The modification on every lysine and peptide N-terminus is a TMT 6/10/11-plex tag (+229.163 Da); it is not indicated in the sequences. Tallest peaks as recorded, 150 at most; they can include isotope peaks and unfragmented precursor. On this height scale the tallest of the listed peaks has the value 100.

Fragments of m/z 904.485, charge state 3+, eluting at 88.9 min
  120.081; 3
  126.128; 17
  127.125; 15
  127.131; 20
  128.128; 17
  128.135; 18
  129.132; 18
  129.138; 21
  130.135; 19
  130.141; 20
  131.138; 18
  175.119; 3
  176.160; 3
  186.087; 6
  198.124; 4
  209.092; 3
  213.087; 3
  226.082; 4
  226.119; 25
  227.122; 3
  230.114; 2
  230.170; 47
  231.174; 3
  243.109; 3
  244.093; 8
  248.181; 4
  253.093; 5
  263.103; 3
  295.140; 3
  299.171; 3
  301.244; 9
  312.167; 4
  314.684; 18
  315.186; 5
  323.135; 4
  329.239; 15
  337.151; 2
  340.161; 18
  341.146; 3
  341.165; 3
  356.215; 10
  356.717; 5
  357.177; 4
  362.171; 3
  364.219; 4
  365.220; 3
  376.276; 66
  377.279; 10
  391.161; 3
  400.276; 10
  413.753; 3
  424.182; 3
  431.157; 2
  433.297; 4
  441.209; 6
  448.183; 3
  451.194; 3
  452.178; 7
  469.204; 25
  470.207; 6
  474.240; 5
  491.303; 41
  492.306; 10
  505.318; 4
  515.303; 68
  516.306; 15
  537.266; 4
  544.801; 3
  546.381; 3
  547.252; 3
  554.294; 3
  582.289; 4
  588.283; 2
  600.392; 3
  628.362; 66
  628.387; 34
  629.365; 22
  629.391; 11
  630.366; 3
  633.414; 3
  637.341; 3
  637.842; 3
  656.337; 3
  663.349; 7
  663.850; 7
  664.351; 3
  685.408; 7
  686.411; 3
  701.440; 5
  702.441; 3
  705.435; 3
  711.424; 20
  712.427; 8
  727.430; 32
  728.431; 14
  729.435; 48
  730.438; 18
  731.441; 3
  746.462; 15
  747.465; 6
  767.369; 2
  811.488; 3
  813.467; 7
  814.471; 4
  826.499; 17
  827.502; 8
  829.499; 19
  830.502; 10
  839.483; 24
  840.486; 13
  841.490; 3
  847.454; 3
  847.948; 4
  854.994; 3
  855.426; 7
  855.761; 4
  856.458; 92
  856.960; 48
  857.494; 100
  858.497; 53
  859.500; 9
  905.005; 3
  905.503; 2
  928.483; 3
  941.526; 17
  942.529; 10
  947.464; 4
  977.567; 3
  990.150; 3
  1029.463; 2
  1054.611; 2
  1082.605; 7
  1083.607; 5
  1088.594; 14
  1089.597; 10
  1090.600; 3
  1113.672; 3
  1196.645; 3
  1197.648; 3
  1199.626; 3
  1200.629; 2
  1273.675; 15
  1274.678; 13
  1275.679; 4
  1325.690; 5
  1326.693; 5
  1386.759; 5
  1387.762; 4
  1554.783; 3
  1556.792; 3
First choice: VADLTQPQNELGQFDVVHDK (99%)
PTMs: only the fixed ones; Elemental formula: C114[13C]8H193N29[15N]2O38; Theoretical neutral mass: 2710.4332 Da; Explained intensity: 79%; Cleavages seen: 17 of 19; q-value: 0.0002; Organism: Drosophila melanogaster; Measured neutral mass: 2710.433 Da; Order taken from the database: P7-Q8, G12-Q13
Annotated peaks: b6 857.494, b3 515.303, y3 628.362, y1 376.276, b6+i 858.497, b5 729.435, tag ion 230.170, y2 491.303, b4 628.387, y4 727.430, int. QP 226.119, int. PQNE 469.204, b6-18 839.483, y3+i 629.365, reporter 129.138, reporter 127.131, reporter 130.141, b5-18 711.424, reporter 130.135, a6 829.499, reporter 131.138, y3(2+) 314.684, reporter 129.132, b5+i 730.438, int. PQN 340.161, reporter 128.135, reporter 128.128, y5 826.499, y6 941.526, reporter 126.128, b3+i 516.306, reporter 127.125, y9 1273.675, b1 329.239, y7 1088.594, y4+i 728.431, y9+i 1274.678, b6-18+i 840.486, b4+i 629.391, y7+i 1089.597, b2 400.276, a6+i 830.502, y2+i 492.306, y1+i 377.279, y6+i 942.529, b6+2i 859.500, a1 301.244, y5+i 827.502, b5-18+i 712.427, int. NE 244.093, b8 1082.605, int. GQ 186.087, int. PQNE+i 470.207, b8+i 1083.607, y3(2+)+i 315.186, y10 1386.759, b10+i 1326.693, b10 1325.690, a5 701.440, int. HD 253.093, y4(2+) 364.219, int. NEL 357.177, int. QP-28 198.124, int. PQNEL 582.289, int. NE-18 226.082, y10+i 1387.762, y9+2i 1275.679, int. PQN+i 341.165, y8-17 1199.626, tag ion+i 231.174, y3+2i 630.366, b9 1196.645, b5+2i 731.441, int. QP+i 227.122, y9(2+) 637.341, a4 600.392, F immonium 120.081, b9+i 1197.648, int. FDV 362.171, y7+2i 1090.600, int. LGQ 299.171, int. FD 263.103, int. QFD 391.161, y9(2+)+i 637.842, y7(2+) 544.801, int. GQFD 448.183, y5(2+) 413.753, int. QN 243.109, a5+i 702.441, b6-18+2i 841.490, int. TQ 230.114, y8-17+i 1200.629, a8 1054.611

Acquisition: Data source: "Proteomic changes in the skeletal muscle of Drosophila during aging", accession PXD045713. The sample was taken from Drosophila melanogaster. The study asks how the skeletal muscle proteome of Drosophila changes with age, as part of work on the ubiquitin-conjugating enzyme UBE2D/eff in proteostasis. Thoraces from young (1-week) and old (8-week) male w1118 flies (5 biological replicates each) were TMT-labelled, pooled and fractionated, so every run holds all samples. Experimental condition: run type: fraction series; strain: w1118; material: thorax (skeletal muscle), male; mixed conditions: age 1 week and 8 weeks; fraction: 13. Enzymatic digestion was performed using trypsin. The spectra come from Orbitrap Fusion, and fragmentation was by HCD.